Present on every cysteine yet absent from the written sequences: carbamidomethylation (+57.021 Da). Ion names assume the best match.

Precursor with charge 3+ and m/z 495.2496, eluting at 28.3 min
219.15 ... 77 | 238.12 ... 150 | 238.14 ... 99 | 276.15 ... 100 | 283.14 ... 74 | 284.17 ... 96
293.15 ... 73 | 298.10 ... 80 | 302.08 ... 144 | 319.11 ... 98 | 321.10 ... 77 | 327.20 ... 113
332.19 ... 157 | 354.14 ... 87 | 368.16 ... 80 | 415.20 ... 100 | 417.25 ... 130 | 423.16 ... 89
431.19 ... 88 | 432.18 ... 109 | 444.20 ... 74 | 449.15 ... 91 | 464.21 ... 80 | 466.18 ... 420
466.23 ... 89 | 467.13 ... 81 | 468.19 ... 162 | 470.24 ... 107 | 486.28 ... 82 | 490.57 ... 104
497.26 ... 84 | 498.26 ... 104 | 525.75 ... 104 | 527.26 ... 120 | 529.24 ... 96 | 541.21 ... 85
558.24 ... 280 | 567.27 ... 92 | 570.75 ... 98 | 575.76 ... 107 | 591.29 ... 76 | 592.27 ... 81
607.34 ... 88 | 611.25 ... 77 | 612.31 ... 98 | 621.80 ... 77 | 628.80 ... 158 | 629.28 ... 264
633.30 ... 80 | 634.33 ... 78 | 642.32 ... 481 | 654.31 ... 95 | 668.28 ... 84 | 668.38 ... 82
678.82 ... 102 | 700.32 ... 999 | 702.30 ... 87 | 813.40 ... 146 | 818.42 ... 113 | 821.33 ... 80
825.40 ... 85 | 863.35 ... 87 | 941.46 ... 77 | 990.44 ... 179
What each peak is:
284.17	y2 +HK
444.20	y3 +C
558.24	y4 +N
629.28	y5 +A
700.32	y6 +A
813.40	y7 +I
941.46	y8 +Q
628.80	y11^2 +VSE
327.20	b3 +NLV
541.21	y4-NH3
570.75	y10-NH3^2
654.31	b6-NH3
Peptide call: NLVSEQIAANCHK (near certain)
Modified residues: only the fixed ones; Molecular formula: C61H102N20O21S; Bond coverage: 9 of 12; Protein match: GSCFA domain-containing protein (Fjoh_1897, A5FIN8); Species: Flavobacterium johnsoniae; Neutral mass: 1482.727 Da; Residues whose order the peaks leave open: N1-L2, S4-E5, H12-K13

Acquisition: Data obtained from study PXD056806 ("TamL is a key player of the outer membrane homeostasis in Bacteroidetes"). The sample was prepared from Flavobacterium johnsoniae. The sample: medium: CYE medium. Proteolysis: trypsin. Instrument | timsTOF Pro.